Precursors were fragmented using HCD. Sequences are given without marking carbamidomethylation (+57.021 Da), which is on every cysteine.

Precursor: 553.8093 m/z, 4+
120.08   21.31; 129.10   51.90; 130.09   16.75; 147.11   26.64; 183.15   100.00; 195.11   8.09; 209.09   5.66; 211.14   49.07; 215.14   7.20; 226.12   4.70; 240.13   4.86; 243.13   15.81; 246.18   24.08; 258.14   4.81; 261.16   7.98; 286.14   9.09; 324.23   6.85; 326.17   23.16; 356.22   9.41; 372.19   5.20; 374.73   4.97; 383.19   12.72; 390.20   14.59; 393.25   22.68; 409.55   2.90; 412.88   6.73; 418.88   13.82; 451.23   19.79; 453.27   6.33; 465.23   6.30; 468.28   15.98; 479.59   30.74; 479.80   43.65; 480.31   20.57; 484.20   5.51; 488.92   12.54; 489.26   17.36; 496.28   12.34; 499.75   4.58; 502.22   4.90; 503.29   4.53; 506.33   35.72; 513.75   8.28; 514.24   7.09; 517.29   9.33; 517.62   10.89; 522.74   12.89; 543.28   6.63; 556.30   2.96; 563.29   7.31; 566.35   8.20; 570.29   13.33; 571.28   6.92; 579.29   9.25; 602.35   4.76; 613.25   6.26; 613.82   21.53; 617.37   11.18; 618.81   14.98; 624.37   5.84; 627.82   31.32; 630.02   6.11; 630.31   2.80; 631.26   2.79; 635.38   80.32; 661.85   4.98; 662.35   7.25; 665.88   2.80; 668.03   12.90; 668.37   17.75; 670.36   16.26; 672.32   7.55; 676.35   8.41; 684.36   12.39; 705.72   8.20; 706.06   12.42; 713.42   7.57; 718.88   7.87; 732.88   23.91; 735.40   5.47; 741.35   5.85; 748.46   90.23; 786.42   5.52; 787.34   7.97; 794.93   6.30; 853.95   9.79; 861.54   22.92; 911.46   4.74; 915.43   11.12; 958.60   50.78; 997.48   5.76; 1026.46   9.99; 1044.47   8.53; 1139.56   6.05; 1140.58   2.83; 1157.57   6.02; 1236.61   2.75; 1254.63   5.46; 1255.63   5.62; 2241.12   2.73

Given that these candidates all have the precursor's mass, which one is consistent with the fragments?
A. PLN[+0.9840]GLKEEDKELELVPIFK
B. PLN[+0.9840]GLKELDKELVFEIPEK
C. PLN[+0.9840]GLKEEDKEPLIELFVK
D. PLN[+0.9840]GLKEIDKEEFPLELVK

Choice C (PLN[+0.9840]GLKEEDKEPLIELFVK).

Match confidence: 0.99
Assigned peaks:
  183.15 a2+
  748.46 y6+
  635.38 y5+
  129.10 y1-H2O+
  958.60 y8+
  211.14 b2+
  479.80 y8++
  506.33 y4+
  627.82 b11++
  147.11 y1+
  246.18 y2+
  732.88 b13++
  326.17 b3+
  861.54 y7+
  393.25 y3+
  120.08 imm F
  451.23 b12+++
  668.37 y17+++ isotope
  489.26 b13+++ isotope
  130.09 y1-NH3+
  468.28 a5+
  243.13 int(IE)
  618.81 b11-H2O++
  390.20 int(ELF)
  418.88 b11+++
  668.03 y17+++
  383.19 b4+
  488.92 b13+++
  706.06 y18+++ isotope
  496.28 b5+
  617.37 y5-H2O+
  853.95 b15++
  356.22 int(LIE)
  286.14 int(LN[+0.9840]G)
  676.35 b12++
  705.72 y18+++
  566.35 int(PLIEL)
  261.16 int(LF)
  713.42 int(PLIELF)
  563.29 b10++
  215.14 int(IE-CO)
  324.23 int(PLI)
  453.27 int(EPLI)
  794.93 y13++
  624.37 b6+
  997.48 b9+
  1255.63 b11+ isotope
  786.42 y13-NH3++
  735.40 b7-H2O+
  1254.63 b11+
  372.19 int(ELF-H2O)
  374.73 y6++
  502.22 int(KEED)
  240.13 int(KE-H2O)
  258.14 int(KE)
  503.29 int(IELF)
  665.88 y11++
  1236.61 b11-H2O+